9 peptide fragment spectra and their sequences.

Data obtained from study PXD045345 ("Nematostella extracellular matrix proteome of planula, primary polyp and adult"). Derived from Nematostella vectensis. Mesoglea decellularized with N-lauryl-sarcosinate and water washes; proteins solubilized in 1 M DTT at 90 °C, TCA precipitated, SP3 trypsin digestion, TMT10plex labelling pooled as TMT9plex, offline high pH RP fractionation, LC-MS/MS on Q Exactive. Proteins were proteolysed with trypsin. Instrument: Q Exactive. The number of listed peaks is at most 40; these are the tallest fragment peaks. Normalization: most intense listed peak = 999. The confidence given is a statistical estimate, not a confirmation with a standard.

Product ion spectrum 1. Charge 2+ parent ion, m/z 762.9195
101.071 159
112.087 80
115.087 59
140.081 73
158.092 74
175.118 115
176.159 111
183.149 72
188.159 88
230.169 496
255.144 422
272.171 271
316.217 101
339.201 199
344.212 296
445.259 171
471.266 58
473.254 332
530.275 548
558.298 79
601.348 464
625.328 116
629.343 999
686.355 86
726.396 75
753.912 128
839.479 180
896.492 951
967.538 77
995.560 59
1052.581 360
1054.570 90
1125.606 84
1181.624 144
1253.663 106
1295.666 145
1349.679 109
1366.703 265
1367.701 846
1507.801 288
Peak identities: 175.118 is y1; 272.171 is y2; 471.266 is y4; 558.298 is y5; 686.355 is y6; 896.492 is y8; 995.560 is y9; 1052.581 is y10; 1181.624 is y11; 344.212 is b1; 473.254 is b2; 530.275 is b3; 629.343 is b4; 726.396 is b5; 839.479 is b6; 967.538 is b7; 1054.570 is b8; 1125.606 is b9; 1253.663 is b10; 158.092 is y1-NH3; 255.144 is y2-NH3; 316.217 is a1; 445.259 is a2; 601.348 is a4; 753.912 is p-H2O^2; 339.201 is internal PIQ; 625.328 is internal PIQSAQ; 101.071 is imm. Q; 112.087 is imm. R-NH3; 230.169 is whole tag
Best match: [TMT6plex]-NEGVPIQSAQPR
Reliability: 99%
Chemical formula: C62[13C]4H110N19[15N]O21 | Monoisotopic mass: 1523.8259 Da | Precursor error: -0.9 ppm | Precursor neutral mass: 1523.824 Da

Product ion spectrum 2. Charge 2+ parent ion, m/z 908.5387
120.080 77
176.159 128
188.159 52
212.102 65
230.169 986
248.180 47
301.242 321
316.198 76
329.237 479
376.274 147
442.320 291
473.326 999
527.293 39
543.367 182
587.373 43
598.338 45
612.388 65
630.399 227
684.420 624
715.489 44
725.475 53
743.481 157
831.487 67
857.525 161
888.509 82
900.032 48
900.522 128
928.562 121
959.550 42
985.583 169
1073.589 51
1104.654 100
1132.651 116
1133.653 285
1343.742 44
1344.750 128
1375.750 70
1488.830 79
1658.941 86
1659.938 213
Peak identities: 376.274 is y1; 473.326 is y2; 587.373 is y3; 684.420 is y4; 831.487 is y5; 888.509 is y6; 959.550 is y7; 1073.589 is y8; 329.237 is b1; 442.320 is b2; 543.367 is b3; 630.399 is b4; 743.481 is b5; 857.525 is b6; 928.562 is b7; 985.583 is b8; 1132.651 is b9; 1343.742 is b11; 612.388 is b4-H2O; 725.475 is b5-H2O; 301.242 is a1; 715.489 is a5; 1104.654 is a9; 212.102 is internal PN; 120.080 is imm. F; 230.169 is whole tag
Best match: [TMT6plex]-VLTSLNAGFPNPK[TMT6plex]
Reliability: 99%
Chemical formula: C78[13C]8H140N18[15N]2O22 | Monoisotopic mass: 1815.0660 Da | Precursor error: -1.7 ppm | Precursor neutral mass: 1815.063 Da

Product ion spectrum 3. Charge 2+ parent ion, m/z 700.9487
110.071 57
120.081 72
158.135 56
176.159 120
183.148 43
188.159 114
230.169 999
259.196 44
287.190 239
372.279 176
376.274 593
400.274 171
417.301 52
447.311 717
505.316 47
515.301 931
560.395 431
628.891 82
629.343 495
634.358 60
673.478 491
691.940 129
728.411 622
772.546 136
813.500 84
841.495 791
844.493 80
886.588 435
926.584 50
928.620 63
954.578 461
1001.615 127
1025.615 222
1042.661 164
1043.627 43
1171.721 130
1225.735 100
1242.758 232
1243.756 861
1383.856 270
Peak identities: 376.274 is y1; 447.311 is y2; 560.395 is y3; 673.478 is y4; 772.546 is y5; 886.588 is y6; 1001.615 is y7; 287.190 is b1; 400.274 is b2; 515.301 is b3; 629.343 is b4; 728.411 is b5; 841.495 is b6; 954.578 is b7; 1025.615 is b8; 259.196 is a1; 372.279 is a2; 813.500 is a6; 926.584 is a7; 691.940 is p-H2O^2; 230.169 is whole tag
Best match: [TMT6plex]-GLDNVLIAK[TMT6plex]
Reliability: 99%
Chemical formula: C58[13C]8H115N13[15N]2O17 | Monoisotopic mass: 1399.8804 Da | Precursor error: +1.7 ppm | Precursor neutral mass: 1399.883 Da

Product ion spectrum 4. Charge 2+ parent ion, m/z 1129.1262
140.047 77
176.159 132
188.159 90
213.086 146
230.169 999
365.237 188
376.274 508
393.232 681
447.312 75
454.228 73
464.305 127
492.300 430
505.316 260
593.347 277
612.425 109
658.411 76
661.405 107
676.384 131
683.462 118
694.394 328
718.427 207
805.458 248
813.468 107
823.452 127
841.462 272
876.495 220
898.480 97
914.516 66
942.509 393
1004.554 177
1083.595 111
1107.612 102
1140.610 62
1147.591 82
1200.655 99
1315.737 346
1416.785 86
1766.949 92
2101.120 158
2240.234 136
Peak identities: 376.274 is y1; 505.316 is y2; 661.405 is y4; 718.427 is y5; 805.458 is y6; 876.495 is y7; 1004.554 is y8; 1315.737 is y11; 1416.785 is y12; 393.232 is b1; 492.300 is b2; 593.347 is b3; 694.394 is b4; 841.462 is b5; 942.509 is b6; 1140.610 is b8; 676.384 is b4-H2O; 823.452 is b5-H2O; 365.237 is a1; 464.305 is a2; 813.468 is a5; 914.516 is a6; 230.169 is whole tag
Best match: [TMT6plex]-YVTTFTPTIQASGGVEK[TMT6plex]
Reliability: 99%
Chemical formula: C97[13C]8H167N21[15N]2O31 | Monoisotopic mass: 2256.2407 Da | Precursor error: -1.3 ppm | Precursor neutral mass: 2256.238 Da

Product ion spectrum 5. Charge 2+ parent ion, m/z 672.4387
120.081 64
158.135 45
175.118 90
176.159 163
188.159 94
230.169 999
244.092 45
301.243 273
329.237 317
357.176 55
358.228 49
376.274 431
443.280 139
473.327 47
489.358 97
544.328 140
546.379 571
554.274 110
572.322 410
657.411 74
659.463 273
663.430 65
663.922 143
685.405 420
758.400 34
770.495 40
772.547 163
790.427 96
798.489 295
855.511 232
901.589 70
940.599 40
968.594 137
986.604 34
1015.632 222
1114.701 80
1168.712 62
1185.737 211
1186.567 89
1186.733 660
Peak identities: 376.274 is y1; 489.358 is y2; 546.379 is y3; 659.463 is y4; 772.547 is y5; 901.589 is y6; 1015.632 is y7; 329.237 is b1; 443.280 is b2; 572.322 is b3; 685.405 is b4; 798.489 is b5; 855.511 is b6; 968.594 is b7; 301.243 is a1; 544.328 is a3; 657.411 is a4; 770.495 is a5; 940.599 is a7; 663.430 is p-H2O^2; 663.922 is p-NH3^2; 244.092 is internal NE; 357.176 is internal NEL; 230.169 is whole tag
Best match: [TMT6plex]-VNELIGIK[TMT6plex]
Reliability: 99%
Chemical formula: C56[13C]8H112N12[15N]2O16 | Monoisotopic mass: 1342.8590 Da | Precursor error: +2.9 ppm | Precursor neutral mass: 1342.863 Da

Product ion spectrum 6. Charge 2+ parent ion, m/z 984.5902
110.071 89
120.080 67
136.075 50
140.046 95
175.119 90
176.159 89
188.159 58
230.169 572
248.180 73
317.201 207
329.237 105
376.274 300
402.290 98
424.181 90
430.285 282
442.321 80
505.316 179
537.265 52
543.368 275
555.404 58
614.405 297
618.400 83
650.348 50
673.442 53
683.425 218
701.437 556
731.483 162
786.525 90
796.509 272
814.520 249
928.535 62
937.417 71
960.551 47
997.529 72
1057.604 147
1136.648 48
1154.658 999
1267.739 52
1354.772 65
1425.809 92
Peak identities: 376.274 is y1; 505.316 is y2; 618.400 is y3; 731.483 is y4; 960.551 is y6; 1057.604 is y7; 1154.658 is y8; 1267.739 is y9; 1354.772 is y10; 1425.809 is y11; 317.201 is b1; 430.285 is b2; 543.368 is b3; 614.405 is b4; 701.437 is b5; 814.520 is b6; 1136.648 is y8-H2O; 683.425 is b5-H2O; 796.509 is b6-H2O; 402.290 is a2; 673.442 is a5; 786.525 is a6; 424.181 is internal PPND; 537.265 is internal PPNDL; 650.348 is internal PPNDLI; 230.169 is whole tag
Best match: [TMT6plex]-SIIASLPPNDLIEK[TMT6plex]
Reliability: 99%
Chemical formula: C84[13C]8H156N18[15N]2O26 | Monoisotopic mass: 1967.1709 Da | Precursor error: -2.6 ppm | Precursor neutral mass: 1967.166 Da

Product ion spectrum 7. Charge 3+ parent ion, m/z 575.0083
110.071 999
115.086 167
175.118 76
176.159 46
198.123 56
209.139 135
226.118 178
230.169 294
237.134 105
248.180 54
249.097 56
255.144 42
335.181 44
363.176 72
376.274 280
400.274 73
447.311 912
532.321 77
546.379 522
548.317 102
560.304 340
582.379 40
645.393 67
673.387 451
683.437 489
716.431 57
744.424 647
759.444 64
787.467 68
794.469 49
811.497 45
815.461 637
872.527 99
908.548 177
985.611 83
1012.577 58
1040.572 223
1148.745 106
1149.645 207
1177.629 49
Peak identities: 376.274 is y1; 447.311 is y2; 546.379 is y3; 683.437 is y4; 811.497 is y5; 908.548 is y6; 400.274 is b2; 560.304 is b3; 673.387 is b4; 744.424 is b5; 815.461 is b6; 1040.572 is b8; 1177.629 is b9; 794.469 is y5-NH3; 645.393 is a4; 716.431 is a5; 787.467 is a6; 1012.577 is a8; 198.123 is internal PQ-CO; 209.139 is internal HV-CO; 226.118 is internal PQ; 237.134 is internal HV; 363.176 is internal PQH; 110.071 is imm. H; 230.169 is whole tag
Best match: [TMT6plex]-GLC[Carbamidomethyl]LAAPQHVAK[TMT6plex]
Reliability: 99%
Chemical formula: C71[13C]8H133N19[15N]2O19S | Monoisotopic mass: 1722.0016 Da | Precursor error: +0.8 ppm | Precursor neutral mass: 1722.003 Da

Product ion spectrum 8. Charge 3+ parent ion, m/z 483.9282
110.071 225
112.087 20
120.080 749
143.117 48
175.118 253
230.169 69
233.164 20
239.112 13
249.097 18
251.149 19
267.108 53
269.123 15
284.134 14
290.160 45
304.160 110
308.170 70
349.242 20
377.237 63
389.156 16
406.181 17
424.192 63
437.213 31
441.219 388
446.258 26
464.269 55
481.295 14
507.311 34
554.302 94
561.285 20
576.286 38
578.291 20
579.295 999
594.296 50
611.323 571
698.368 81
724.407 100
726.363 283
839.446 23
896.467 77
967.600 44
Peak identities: 175.118 is y1; 304.160 is y2; 441.219 is y3; 554.302 is y4; 611.323 is y5; 724.407 is y6; 377.237 is b1; 464.269 is b2; 579.295 is b3; 726.363 is b4; 839.446 is b5; 896.467 is b6; 424.192 is y3-NH3; 594.296 is y5-NH3; 446.258 is b2-H2O; 561.285 is b3-H2O; 349.242 is a1; 698.368 is a4; 239.112 is internal HE-CO; 249.097 is internal HE-H2O; 251.149 is internal LH; 267.108 is internal HE; 308.170 is internal GLH; 437.213 is internal GLHE; 110.071 is imm. H; 112.087 is imm. R-NH3; 120.080 is imm. F; 230.169 is whole tag
Best match: [TMT6plex]-FSDFLGLHER
Reliability: 99%
Chemical formula: C64[13C]4H101N16[15N]O18 | Monoisotopic mass: 1448.7615 Da | Precursor error: +0.9 ppm | Precursor neutral mass: 1448.763 Da

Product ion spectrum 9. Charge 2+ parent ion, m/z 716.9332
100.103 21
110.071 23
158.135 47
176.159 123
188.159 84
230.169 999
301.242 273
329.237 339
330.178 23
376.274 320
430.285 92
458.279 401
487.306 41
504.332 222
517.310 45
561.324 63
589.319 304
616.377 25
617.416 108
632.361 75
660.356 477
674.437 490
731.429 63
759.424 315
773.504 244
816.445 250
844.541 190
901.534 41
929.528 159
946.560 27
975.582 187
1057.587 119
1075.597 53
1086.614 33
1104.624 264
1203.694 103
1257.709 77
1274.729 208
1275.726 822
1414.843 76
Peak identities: 376.274 is y1; 504.332 is y2; 617.416 is y3; 674.437 is y4; 773.504 is y5; 844.541 is y6; 975.582 is y7; 1104.624 is y8; 329.237 is b1; 458.279 is b2; 589.319 is b3; 660.356 is b4; 759.424 is b5; 816.445 is b6; 929.528 is b7; 1057.587 is b8; 487.306 is y2-NH3; 1086.614 is y8-H2O; 301.242 is a1; 430.285 is a2; 561.324 is a3; 632.361 is a4; 731.429 is a5; 901.534 is a7; 230.169 is whole tag
Best match: [TMT6plex]-VEMAVGLQK[TMT6plex]
Reliability: 99%
Chemical formula: C58[13C]8H115N13[15N]2O17S | Monoisotopic mass: 1431.8525 Da | Precursor error: -0.5 ppm | Precursor neutral mass: 1431.852 Da